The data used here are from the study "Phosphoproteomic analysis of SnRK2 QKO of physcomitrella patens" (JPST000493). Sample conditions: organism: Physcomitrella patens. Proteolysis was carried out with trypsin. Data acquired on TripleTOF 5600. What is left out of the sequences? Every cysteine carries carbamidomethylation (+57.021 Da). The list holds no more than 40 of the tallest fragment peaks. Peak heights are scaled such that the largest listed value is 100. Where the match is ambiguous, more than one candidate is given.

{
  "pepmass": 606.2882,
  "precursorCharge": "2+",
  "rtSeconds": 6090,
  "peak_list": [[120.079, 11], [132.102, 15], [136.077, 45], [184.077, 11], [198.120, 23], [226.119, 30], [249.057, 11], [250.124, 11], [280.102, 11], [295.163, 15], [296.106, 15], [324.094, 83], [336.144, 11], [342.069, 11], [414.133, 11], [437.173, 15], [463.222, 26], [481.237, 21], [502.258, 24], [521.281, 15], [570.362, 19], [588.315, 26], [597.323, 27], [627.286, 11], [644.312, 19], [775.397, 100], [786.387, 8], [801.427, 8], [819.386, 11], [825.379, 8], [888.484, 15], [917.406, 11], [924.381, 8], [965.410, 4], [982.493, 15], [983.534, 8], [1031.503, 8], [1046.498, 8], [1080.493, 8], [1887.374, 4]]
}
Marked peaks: 132.102 (y_1); 295.163 (y_2); 775.397 (y_7); 888.484 (y_8); 324.094 (b_3); 437.173 (b_4); 917.406 (b_9); 1080.493 (b_10); 226.119 (b_3-H3PO4); 982.493 (b_10-H3PO4); 296.106 (a_3); 481.237 (int. PGPTQ); 136.077 (Y immonium)
Proposed peptide: S[Phospho]GVLPGPTQYI, 90%
Precursor error: -1.4 ppm | Explained intensity: 52% | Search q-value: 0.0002 | Precursor neutral mass: 1210.562 Da | Order not fixed by the main ion series: S1-V3, P5-Q9